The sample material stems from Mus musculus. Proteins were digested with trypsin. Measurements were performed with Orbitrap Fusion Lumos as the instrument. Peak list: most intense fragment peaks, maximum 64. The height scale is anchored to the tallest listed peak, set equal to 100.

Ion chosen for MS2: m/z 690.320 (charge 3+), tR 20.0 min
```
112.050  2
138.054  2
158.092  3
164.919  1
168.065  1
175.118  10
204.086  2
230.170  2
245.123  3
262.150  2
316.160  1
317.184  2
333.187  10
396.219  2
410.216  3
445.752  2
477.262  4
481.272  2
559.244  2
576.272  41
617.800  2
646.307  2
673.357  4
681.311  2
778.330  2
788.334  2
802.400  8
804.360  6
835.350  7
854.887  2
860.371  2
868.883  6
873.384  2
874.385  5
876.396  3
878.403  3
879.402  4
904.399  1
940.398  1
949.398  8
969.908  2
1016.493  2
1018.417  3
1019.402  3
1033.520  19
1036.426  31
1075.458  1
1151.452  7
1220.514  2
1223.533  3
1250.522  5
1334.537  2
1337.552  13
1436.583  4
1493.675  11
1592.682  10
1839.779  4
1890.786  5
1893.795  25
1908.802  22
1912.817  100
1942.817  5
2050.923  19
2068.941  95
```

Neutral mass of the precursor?
The value is 2067.938 Da, the product of (m/z − 1.00728) and 3.

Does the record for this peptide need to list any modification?
Yes, this peptide carries a TMTpro tag on the N-terminus.

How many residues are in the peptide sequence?
It contains 18 residues.

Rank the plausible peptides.
[+304.2071]-GDRGEVDSNGSDGGEASR - secure

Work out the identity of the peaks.
2068.941 prec, 576.272 y6, 1036.426 y11, 1033.520 b7, 1493.675 b12, 175.118 y1, 333.187 y3, 1592.682 y16, 802.400 b5-NH3, 949.398 y10, 1151.452 y12, 835.350 y9, 804.360 b14++, 868.883 b15++, 1250.522 y13, 673.357 b4-NH3, 1436.583 y15, 477.262 b2, 410.216 b5++, 245.123 y2-NH3, 1018.417 y11-H2O, 1019.402 y11-NH3, 158.092 y1-NH3, 788.334 y16-NH3++, 778.330 y8, 681.311 b11-NH3++, 617.800 b9++, 262.150 y2, 559.244 y6-NH3, 317.184 b3++, 860.371 b15-NH3++, 646.307 b10++, 1016.493 b7-NH3, 904.399 b16++, 316.160 y3-NH3